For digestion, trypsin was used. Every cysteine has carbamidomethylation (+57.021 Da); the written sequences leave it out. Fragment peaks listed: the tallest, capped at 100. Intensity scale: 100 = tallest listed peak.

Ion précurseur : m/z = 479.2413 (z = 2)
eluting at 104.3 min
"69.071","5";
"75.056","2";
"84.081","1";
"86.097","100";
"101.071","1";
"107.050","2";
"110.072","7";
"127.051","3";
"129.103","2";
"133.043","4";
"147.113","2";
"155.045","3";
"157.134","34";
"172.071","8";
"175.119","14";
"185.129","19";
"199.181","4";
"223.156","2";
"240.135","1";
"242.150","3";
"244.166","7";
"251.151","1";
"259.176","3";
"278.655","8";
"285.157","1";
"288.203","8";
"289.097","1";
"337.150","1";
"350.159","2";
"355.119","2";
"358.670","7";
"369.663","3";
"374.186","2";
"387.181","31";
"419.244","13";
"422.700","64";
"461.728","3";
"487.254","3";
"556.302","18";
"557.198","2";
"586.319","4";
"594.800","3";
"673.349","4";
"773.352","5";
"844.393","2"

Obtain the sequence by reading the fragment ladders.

For precursor m/z 479.2413 and charge 2+: neutral mass 956.468 Da.

y series (read from the C-terminus; start 19.018, water plus a proton):
y1 175.119: +156.101 = R
y2 288.203: +113.084 = L/I
y3 419.244: +131.041 = M
y4 556.302: +137.058 = H
y6 773.352: +217.050 = possibly C(+57.02) + G
y7 844.393: +71.041 = A
From the final y ion to the whole peptide (MH+): 113.08 = L/I

For the b series, read from the N-terminus and start from a proton (1.007):
b2 185.129: +184.122 = possibly A + L/I
b3 242.150: +57.021 = G

Across the two ladders, b 242.150 to the complement of y 556.302: 160.03 = C(+57.02)

Peptide matched to the spectrum: IAGCHMIR, computed mass 956.468 Da. Telling L from I takes more than these masses.

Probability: 0.99
Assigned peaks: y1 175.119 | y2 288.203 | y3 419.244 | y4 556.302 | y4++ 278.655 | y5++ 358.670 | y6 773.352 | y6++ 387.181 | y7 844.393 | y7++ 422.700 | b2 185.129 | b3 242.150 | y5-NH3++ 350.159 | a2 157.134 | internal AGC 289.097 | internal GCH 355.119 | Imm-L/I 86.097 | Imm-H 110.072 | Imm-C(cam) 133.043